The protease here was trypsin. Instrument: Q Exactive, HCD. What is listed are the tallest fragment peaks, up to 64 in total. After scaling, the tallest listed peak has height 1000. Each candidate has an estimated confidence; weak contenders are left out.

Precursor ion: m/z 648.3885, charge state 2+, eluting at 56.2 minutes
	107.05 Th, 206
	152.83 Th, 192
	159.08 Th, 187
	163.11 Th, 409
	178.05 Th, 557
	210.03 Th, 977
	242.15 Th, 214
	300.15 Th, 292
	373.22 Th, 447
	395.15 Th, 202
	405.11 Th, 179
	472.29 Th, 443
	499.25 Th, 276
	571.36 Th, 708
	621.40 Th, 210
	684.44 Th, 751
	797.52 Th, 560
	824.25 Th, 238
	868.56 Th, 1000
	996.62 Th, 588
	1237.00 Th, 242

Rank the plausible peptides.
1) DAIQALIVVPTR (99%)

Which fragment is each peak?
y8 = 868.56, y6 = 684.44, y5 = 571.36, y9 = 996.62, y7 = 797.52, y3 = 373.22, y4 = 472.29, b3 = 300.15, b5 = 499.25, int(IQ) = 242.15, a2 = 159.08